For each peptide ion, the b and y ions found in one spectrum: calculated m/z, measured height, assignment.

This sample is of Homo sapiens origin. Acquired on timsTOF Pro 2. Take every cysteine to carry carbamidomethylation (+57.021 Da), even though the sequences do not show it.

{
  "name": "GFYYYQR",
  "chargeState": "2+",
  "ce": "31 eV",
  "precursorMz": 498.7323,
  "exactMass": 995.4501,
  "peaks": [
  {"x": 303.178, "h": 43, "label": "y2"},
  {"x": 466.241, "h": 48, "label": "y3"},
  {"x": 629.304, "h": 100, "label": "y4"},
  {"x": 792.367, "h": 43, "label": "y5"},
  {"x": 939.436, "h": 5, "label": "y6"}
]
}

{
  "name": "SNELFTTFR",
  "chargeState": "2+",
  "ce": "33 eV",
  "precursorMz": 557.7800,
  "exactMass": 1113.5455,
  "peaks": [
  {"x": 202.082, "h": 41, "label": "b2"},
  {"x": 331.125, "h": 51, "label": "b3"},
  {"x": 423.235, "h": 100, "label": "y3"},
  {"x": 524.283, "h": 24, "label": "y4"},
  {"x": 671.351, "h": 73, "label": "y5"},
  {"x": 784.435, "h": 94, "label": "y6"},
  {"x": 913.478, "h": 79, "label": "y7"}
]
}

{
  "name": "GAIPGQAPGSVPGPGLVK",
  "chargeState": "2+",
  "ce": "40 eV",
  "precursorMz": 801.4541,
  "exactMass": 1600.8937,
  "peaks": [
  {"x": 513.340, "h": 100, "label": "y5"},
  {"x": 595.320, "h": 77, "label": "b7"},
  {"x": 667.414, "h": 91, "label": "y7"},
  {"x": 1007.588, "h": 76, "label": "y11"},
  {"x": 1078.625, "h": 70, "label": "y12"},
  {"x": 1360.758, "h": 71, "label": "y15"}
]
}

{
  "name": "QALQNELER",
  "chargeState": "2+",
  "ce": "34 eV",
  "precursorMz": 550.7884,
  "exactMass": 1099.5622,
  "peaks": [
  {"x": 304.162, "h": 87, "label": "y2"},
  {"x": 417.246, "h": 53, "label": "y3"},
  {"x": 546.288, "h": 100, "label": "y4"},
  {"x": 660.331, "h": 97, "label": "y5"},
  {"x": 788.390, "h": 82, "label": "y6"},
  {"x": 901.474, "h": 72, "label": "y7"}
]
}

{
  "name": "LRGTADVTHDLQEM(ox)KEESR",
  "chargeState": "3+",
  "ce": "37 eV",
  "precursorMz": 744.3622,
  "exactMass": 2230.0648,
  "peaks": [
  {"x": 262.151, "h": 17, "label": "y2"},
  {"x": 391.194, "h": 52, "label": "y3"},
  {"x": 398.187, "h": 27, "label": "y6²⁺"},
  {"x": 476.254, "h": 42, "label": "b9²⁺"},
  {"x": 520.236, "h": 96, "label": "y4"},
  {"x": 526.737, "h": 52, "label": "y8²⁺"},
  {"x": 533.767, "h": 100, "label": "b10²⁺"},
  {"x": 583.280, "h": 39, "label": "y9²⁺"},
  {"x": 590.309, "h": 38, "label": "b11²⁺"},
  {"x": 614.326, "h": 77, "label": "b6"},
  {"x": 640.793, "h": 44, "label": "y10²⁺"},
  {"x": 648.331, "h": 48, "label": "y5"},
  {"x": 654.339, "h": 48, "label": "b12²⁺"},
  {"x": 709.322, "h": 22, "label": "y11²⁺"},
  {"x": 713.394, "h": 39, "label": "b7"},
  {"x": 718.860, "h": 73, "label": "b13²⁺"},
  {"x": 759.846, "h": 37, "label": "y12²⁺"},
  {"x": 792.378, "h": 43, "label": "b14²⁺"},
  {"x": 795.367, "h": 11, "label": "y6"},
  {"x": 809.380, "h": 52, "label": "y13²⁺"},
  {"x": 814.442, "h": 42, "label": "b8"},
  {"x": 924.409, "h": 34, "label": "y7"},
  {"x": 951.501, "h": 19, "label": "b9"},
  {"x": 981.447, "h": 37, "label": "y17²⁺"},
  {"x": 985.468, "h": 31, "label": "b17²⁺"},
  {"x": 1028.984, "h": 14, "label": "b18²⁺"},
  {"x": 1052.468, "h": 31, "label": "y8"},
  {"x": 1066.528, "h": 22, "label": "b10"},
  {"x": 1165.552, "h": 24, "label": "y9"},
  {"x": 1179.612, "h": 26, "label": "b11"},
  {"x": 1280.579, "h": 46, "label": "y10"},
  {"x": 1436.713, "h": 20, "label": "b13"}
]
}

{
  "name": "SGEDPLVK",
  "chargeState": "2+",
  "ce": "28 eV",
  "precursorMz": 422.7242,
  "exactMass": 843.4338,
  "peaks": [
  {"x": 246.181, "h": 28, "label": "y2"},
  {"x": 274.103, "h": 16, "label": "b3"},
  {"x": 359.265, "h": 15, "label": "y3"},
  {"x": 389.130, "h": 18, "label": "b4"},
  {"x": 456.318, "h": 100, "label": "y4"},
  {"x": 486.183, "h": 12, "label": "b5"},
  {"x": 571.345, "h": 27, "label": "y5"},
  {"x": 599.267, "h": 38, "label": "b6"},
  {"x": 698.336, "h": 17, "label": "b7"},
  {"x": 700.388, "h": 41, "label": "y6"},
  {"x": 757.409, "h": 42, "label": "y7"}
]
}

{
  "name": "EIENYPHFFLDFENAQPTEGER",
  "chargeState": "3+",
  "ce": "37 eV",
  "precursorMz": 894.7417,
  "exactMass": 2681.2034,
  "peaks": [
  {"x": 361.183, "h": 100, "label": "y3"},
  {"x": 372.177, "h": 32, "label": "b3"},
  {"x": 444.215, "h": 83, "label": "y8²⁺"},
  {"x": 591.273, "h": 67, "label": "y5"},
  {"x": 645.811, "h": 54, "label": "b10²⁺"},
  {"x": 649.283, "h": 18, "label": "b5"},
  {"x": 688.326, "h": 83, "label": "y6"},
  {"x": 816.385, "h": 59, "label": "y7"},
  {"x": 841.380, "h": 72, "label": "b13²⁺"},
  {"x": 883.394, "h": 66, "label": "b7"},
  {"x": 887.422, "h": 34, "label": "y8"},
  {"x": 933.920, "h": 66, "label": "b15²⁺"},
  {"x": 997.950, "h": 59, "label": "b16²⁺"},
  {"x": 1001.465, "h": 42, "label": "y9"},
  {"x": 1017.471, "h": 72, "label": "y17²⁺"},
  {"x": 1099.003, "h": 40, "label": "y18²⁺"},
  {"x": 1130.507, "h": 23, "label": "y10"},
  {"x": 1161.521, "h": 61, "label": "b19²⁺"},
  {"x": 1177.531, "h": 88, "label": "b9"},
  {"x": 1220.546, "h": 64, "label": "y20²⁺"},
  {"x": 1277.088, "h": 49, "label": "y21²⁺"}
]
}